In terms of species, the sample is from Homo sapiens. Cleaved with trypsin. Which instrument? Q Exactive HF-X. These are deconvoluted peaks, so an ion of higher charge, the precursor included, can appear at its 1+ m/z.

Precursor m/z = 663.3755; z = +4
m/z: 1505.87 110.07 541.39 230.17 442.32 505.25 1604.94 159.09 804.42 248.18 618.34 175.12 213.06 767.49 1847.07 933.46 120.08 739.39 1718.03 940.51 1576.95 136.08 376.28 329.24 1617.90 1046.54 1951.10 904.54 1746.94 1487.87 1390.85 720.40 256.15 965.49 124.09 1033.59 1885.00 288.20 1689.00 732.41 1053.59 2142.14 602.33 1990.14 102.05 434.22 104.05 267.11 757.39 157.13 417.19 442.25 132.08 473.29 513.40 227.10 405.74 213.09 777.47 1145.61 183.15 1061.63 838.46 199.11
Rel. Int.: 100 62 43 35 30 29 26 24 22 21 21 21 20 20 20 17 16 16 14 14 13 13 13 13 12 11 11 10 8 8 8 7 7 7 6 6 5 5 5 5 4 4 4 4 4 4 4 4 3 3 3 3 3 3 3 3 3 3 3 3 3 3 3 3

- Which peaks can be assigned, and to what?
  - y1, 175.12
- y3, 434.22
- y4, 505.25
- y5, 618.34
- y6, 804.42
- y7, 933.46
- y8, 1046.54
- y9, 1145.61
- y11, 1617.90
- y12, 1746.94
- b1, 329.24
- b2, 442.32
- b3, 541.39
- b5, 767.49
- b6, 904.54
- b7, 1033.59
- b8, 1390.85
- b9, 1505.87
- b10, 1604.94
- b11, 1718.03
- b12, 1847.07
- y3-NH3, 417.19
- b9-H2O, 1487.87
- a3, 513.40
- a10, 1576.95
- internal-PE-CO, 199.11
- internal-PE, 227.10
- internal-EH, 267.11
- internal-K[TMT6plex]D, 473.29
- internal-EK[TMT6plex]D, 602.33
- internal-HEK[TMT6plex]D, 739.39
- internal-PEHEK[TMT6plex]D, 965.49
- immonium E, 102.05
- immonium H, 110.07
- immonium W, 159.09
- cleaved tag, 230.17

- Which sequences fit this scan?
  [TMT6plex]-VLVPEHEK[TMT6plex]DVLEWIAC[Carbamidomethyl]VR
Chance of being right: 0.99

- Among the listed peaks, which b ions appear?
  b1, b2, b3, b5, b6, b7, b8, b9, b10, b11 and b12.

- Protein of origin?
  Prolyl endopeptidase (PREP, P48147), residues 328 to 345.